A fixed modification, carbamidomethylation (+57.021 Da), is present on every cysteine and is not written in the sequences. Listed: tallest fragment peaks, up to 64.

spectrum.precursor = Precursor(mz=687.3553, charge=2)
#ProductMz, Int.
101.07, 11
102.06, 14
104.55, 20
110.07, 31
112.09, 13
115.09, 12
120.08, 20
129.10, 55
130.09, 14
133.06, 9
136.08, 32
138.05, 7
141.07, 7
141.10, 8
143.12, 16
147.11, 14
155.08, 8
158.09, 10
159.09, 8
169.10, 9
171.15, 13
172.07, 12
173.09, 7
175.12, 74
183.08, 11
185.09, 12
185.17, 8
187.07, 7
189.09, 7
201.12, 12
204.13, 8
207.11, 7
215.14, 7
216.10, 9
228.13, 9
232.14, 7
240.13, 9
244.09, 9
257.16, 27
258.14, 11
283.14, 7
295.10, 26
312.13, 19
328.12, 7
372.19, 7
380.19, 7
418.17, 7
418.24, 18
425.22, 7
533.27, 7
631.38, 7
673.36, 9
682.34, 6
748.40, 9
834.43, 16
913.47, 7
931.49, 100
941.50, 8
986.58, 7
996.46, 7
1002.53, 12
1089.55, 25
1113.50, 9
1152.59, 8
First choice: GGGLSAPSLTDKDR
Reliability: 0.99
Modified residues: none
Monoisotopic mass: 1372.6947 Da
Intensity explained: 37%
Bonds covered: 8 of 13
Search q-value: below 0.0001
Source protein: Pyruvate kinase (pyk, A0ABR4RAY0)
Location: 165-178
Protein's organism: Bordetella bronchiseptica
Residues whose order the peaks leave open: S8-T10, K12-D13
Peaks accounted for: {"Imm-R-NH3": 112.09, "y1-NH3": 158.09, "b3": 172.07, "y1": 175.12, "GGL internal": 228.13, "GLS-H2O internal": 240.13, "GLS internal": 258.14, "b5": 372.19, "y3": 418.24, "b6-H2O": 425.22, "y4": 533.27, "y7": 834.43, "y8-H2O": 913.47, "y8": 931.49, "y9": 1002.53, "y10": 1089.55}

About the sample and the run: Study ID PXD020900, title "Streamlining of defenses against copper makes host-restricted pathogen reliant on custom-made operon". Sample origin: Bordetella bronchiseptica. French press lysis; ultracentrifugation into soluble and insoluble fractions; short SDS-PAGE stacking, one gel slice per sample, in-gel trypsin digestion; nanoLC C18 500 mm, 170 min gradient; Q Exactive HCD top-15 DDA. Recorded for this sample: material: cells; medium: Stainer-Scholte medium. Proteins were cut into peptides with trypsin. Acquisition was done on Q Exactive.